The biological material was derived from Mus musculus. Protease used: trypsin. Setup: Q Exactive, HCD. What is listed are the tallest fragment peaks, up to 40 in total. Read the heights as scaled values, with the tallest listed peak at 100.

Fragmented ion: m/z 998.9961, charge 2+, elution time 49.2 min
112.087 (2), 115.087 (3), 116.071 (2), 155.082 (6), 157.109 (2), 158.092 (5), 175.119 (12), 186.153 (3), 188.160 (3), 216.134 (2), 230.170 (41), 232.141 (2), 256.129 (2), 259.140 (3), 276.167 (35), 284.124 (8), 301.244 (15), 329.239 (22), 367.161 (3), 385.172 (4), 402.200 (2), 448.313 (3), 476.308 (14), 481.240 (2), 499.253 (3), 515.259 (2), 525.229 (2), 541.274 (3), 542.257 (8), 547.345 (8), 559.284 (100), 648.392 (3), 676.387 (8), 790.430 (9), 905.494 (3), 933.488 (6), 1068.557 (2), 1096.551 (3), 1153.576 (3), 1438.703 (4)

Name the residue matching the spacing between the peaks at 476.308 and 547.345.
A residue mass of 71.037, that of alanine (A), matches the observed gap of 71.037.

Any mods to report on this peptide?
Yes, the peptide carries a TMT 6/10/11-plex tag on the N-terminus and methylation on E6.

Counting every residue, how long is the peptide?
16 amino acid residues.

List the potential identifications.
[+229.1629]-VFAENE[+14.0157]YGIGDPGETR, probability 0.90

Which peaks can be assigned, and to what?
{"559.284": "y5", "230.170": "intact tag", "276.167": "y2", "329.239": "b1", "301.244": "a1", "476.308": "b2", "175.119": "y1", "790.430": "b5", "676.387": "b4", "542.257": "y5-NH3", "547.345": "b3", "284.124": "internal-PGE", "933.488": "b6", "155.082": "internal-PG", "158.092": "y1-NH3", "385.172": "internal-PGET", "1438.703": "b11", "1153.576": "b8", "259.140": "y2-NH3", "541.274": "y5-H2O", "648.392": "a4", "1096.551": "b7", "905.494": "a6", "448.313": "a2", "112.087": "imm(R-NH3)", "157.109": "y1-H2O", "1068.557": "a7"}

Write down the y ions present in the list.
y1, y2 and y5.

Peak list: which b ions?
b1, b2, b3, b4, b5, b6, b7, b8 and b11.